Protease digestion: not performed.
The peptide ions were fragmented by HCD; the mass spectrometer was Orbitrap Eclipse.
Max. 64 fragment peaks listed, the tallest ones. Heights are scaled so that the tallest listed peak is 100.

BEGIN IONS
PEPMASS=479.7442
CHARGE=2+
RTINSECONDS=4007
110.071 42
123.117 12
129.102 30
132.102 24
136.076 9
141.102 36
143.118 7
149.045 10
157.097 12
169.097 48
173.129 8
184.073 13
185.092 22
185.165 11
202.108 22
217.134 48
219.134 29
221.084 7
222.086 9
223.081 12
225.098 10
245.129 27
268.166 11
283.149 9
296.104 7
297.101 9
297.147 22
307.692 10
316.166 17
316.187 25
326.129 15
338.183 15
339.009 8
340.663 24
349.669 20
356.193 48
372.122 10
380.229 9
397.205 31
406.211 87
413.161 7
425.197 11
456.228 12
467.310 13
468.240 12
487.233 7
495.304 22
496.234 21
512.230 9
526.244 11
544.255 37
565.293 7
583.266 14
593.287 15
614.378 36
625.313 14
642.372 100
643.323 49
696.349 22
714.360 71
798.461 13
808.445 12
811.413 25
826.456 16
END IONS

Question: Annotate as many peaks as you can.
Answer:
mz,ion
406.211,y8(2+)
714.360,y7
643.323,y6
356.193,y3
217.134,a2
110.071,immonium H
544.255,y5
397.205,y8-H2O(2+)
129.102,int VG-CO
219.134,y2
245.129,b2
811.413,y8
132.102,y1
696.349,y7-H2O
316.166,b3
326.129,int GMH
593.287,int PAVGMH
338.183,y3-H2O
625.313,y6-H2O
157.097,int VG
456.228,int PAVGM
425.197,int VGMH
268.166,int PAV
526.244,y5-H2O
225.098,int HS
413.161,int GMHS
487.233,y4

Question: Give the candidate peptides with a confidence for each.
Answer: FPAVGMHSL
Reliability: high
Probable co-eluting peptide: APRAVFPSI (2+, m/z 479.28): b2 169.097, y3 316.187, b5 495.304, b6 642.372, b8 826.456